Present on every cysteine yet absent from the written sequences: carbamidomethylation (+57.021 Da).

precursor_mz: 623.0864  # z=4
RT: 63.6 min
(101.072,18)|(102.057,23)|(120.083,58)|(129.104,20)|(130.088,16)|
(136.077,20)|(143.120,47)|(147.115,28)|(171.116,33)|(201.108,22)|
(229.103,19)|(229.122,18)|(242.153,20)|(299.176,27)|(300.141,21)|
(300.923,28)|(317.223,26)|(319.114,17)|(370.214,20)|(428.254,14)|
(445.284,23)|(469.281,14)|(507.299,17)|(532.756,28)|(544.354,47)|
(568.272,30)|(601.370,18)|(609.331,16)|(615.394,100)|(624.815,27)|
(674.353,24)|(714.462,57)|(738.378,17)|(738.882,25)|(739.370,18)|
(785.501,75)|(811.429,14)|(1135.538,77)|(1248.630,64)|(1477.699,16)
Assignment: LPESLSLQDGALVEPMAVAVQAVK with an aluminium ion in place of three protons (+23.958 Da) (unlocalised)
Estimated confidence: tentative, 40%
Other possibilities: anything else (tentative, 60%)
Measured neutral mass: 2488.316 Da
Fragment matches:
(101.072,18) (imm Q)|(102.057,23) (imm E)|(120.083,58) (n/a)|(129.104,20) (y1-H2O+)|(130.088,16) (y1-NH3+)|
(136.077,20) (n/a)|(143.120,47) (internal-AV-CO)|(147.115,28) (y1+)|(171.116,33) (internal-AV)|(201.108,22) (internal-PM-CO)|
(229.103,19) (internal-PM)|(229.122,18) (internal-VE)|(242.153,20) (internal-LQ)|(299.176,27) (internal-AVQ)|(300.141,21) (internal-PMA)|
(300.923,28) (n/a)|(317.223,26) (y3+)|(319.114,17) (n/a)|(370.214,20) (internal-AVQA)|(428.254,14) (y4-NH3+)|
(445.284,23) (y4+)|(469.281,14) (n/a)|(507.299,17) (y10++)|(532.756,28) (n/a)|(544.354,47) (y5+)|
(568.272,30) (n/a)|(601.370,18) (n/a)|(609.331,16) (b6-H2O+)|(615.394,100) (y6+)|(624.815,27) (n/a)|
(674.353,24) (n/a)|(714.462,57) (y7+)|(738.378,17) (n/a)|(738.882,25) (n/a)|(739.370,18) (n/a)|
(785.501,75) (y8+)|(811.429,14) (y16++)|(1135.538,77) (b11+)|(1248.630,64) (b12+)|(1477.699,16) (n/a)

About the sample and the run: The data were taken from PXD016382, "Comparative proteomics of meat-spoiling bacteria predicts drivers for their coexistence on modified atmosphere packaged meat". Conditions of this sample: material: bacterial cells; medium: meat simulation medium; time: exponential growth phase. Cleaved with trypsin. MS instrument: Q Exactive HF-X | fragmentation: HCD.